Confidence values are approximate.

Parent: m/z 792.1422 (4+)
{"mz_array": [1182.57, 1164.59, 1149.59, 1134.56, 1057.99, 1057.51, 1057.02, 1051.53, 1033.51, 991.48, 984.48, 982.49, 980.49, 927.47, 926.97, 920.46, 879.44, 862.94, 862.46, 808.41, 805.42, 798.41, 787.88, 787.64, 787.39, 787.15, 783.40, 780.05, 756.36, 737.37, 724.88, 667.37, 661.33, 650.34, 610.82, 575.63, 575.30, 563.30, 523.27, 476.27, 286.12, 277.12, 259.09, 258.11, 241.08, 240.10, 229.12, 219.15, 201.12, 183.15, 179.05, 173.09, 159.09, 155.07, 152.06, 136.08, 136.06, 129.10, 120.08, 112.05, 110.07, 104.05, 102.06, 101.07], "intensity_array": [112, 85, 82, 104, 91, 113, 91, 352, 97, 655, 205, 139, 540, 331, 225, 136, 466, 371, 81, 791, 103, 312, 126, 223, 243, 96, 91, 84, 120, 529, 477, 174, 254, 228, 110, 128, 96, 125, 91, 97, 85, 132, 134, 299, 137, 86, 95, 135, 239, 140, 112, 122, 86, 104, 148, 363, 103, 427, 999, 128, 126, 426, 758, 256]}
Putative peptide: DIKEKLC[Carbamidomethyl]YVALDFENEM[Oxidation]ATAASSSSLEK
Reliability: fairly confident, 90%
Modifications: carbamidomethylation on C7 and oxidation on M17; Elemental formula: C135H217N33O50S2; Precursor mass error: +15.9 ppm; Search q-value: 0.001; Observed mass: 3164.540 Da; Order not fixed by the main ion series: D1-I2, K3-V9, N15-E16, S25-K28
Fragment assignments:
102.06 → Imm-E
104.05 → Imm-M
120.08 → Imm-F
129.10 → y1-H2O
136.08 → Imm-Y
173.09 → int AT
201.12 → a2
229.12 → b2
277.12 → int FE
476.27 → y4
563.30 → y5
575.30 → b9++
575.63 → b14+++
610.82 → b10++
650.34 → y6
667.37 → b11++
724.88 → b12++
737.37 → y7
787.88 → p-NH3++++
798.41 → b13++
808.41 → y8
862.94 → b14++
879.44 → y9
980.49 → y10
984.48 → b16++
1033.51 → b8-NH3
1051.53 → y11
1057.99 → b17++
1134.56 → y12-CH4SO

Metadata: Source organism: Homo sapiens. Protease used: trypsin. The measurements were made on Orbitrap Exploris 480.